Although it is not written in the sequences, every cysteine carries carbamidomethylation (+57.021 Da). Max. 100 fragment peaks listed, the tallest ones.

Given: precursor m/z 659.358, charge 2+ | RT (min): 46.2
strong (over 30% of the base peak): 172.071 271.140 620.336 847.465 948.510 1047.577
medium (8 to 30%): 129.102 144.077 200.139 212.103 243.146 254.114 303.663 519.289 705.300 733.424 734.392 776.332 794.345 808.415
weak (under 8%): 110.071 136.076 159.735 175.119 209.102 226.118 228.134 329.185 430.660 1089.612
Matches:
1) NGVVTNITSSGLR | firm, 99%
Mods: none
Molecular formula: C54H96N18O20
Calculated monoisotopic mass: 1316.7048 Da
Intensity explained: 76%
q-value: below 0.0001
From protein: Citrate lyase alpha chain (citF, A0AAX1K3X1)
Annotation: a2 144.08, b2 172.07, y1 175.12, internal NI-CO 200.14, internal NI 228.13, a3 243.15, b3-NH3 254.11, b3 271.14, y5 519.29, y6 620.34, y7 733.42, y8 847.47, y9 948.51, y10 1047.58

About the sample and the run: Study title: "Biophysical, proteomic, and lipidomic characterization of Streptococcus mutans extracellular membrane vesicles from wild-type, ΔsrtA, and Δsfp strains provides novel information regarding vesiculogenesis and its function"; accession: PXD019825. Material from Streptococcus mutans serotype C was analysed. Experimental condition: material: cytoplasmic membrane; medium: Terleckyj defined medium; genotype: wild type. Protease: trypsin. Spectra were acquired on Q Exactive HF.